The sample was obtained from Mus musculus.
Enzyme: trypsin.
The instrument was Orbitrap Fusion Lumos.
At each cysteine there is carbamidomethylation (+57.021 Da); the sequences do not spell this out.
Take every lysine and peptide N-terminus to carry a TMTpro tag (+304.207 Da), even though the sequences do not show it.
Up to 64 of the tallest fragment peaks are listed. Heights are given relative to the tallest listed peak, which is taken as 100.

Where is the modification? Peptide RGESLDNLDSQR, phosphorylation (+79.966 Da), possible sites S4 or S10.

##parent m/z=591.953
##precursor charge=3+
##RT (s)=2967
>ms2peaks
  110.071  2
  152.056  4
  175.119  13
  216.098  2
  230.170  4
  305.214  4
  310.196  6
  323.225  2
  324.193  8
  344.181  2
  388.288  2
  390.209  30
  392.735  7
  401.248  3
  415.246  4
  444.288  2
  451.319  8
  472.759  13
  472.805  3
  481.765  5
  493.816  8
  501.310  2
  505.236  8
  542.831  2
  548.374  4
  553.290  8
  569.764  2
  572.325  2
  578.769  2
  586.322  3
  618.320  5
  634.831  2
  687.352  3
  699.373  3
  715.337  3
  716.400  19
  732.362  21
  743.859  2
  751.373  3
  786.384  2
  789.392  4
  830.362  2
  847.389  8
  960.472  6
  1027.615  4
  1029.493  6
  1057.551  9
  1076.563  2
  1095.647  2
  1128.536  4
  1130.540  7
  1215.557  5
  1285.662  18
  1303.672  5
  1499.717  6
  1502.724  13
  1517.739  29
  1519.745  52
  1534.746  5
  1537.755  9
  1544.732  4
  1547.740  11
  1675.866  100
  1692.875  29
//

The site is S4, that is, RGES(ph)LDNLDSQR. For y3 at 390.209, y6 at 732.362 and y7 at 847.389, S4 gives a match and placement on S10 gives none.

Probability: 99%
Peak labels: 175.119 (y1 +R), 390.209 (y3 +SQ), 505.236 (y4 +D), 618.320 (y5 +L), 732.362 (y6 +N), 847.389 (y7 +D), 960.472 (y8 +L), 324.193 (b3++ +RGE), 578.769 (b7++), 715.337 (y6-NH3), 830.362 (y7-NH3), 1029.493 (y9-H3PO4), 1215.557 (y11-H3PO4), 501.310 (b2-NH3), 716.400 (b4-H3PO4), 415.246 (b5-H3PO4++), 472.759 (b6-H3PO4++), 569.764 (b7-H2O++), 586.322 (b8-H3PO4++), 687.352 (b10-H3PO4++), 305.214 (tag ion)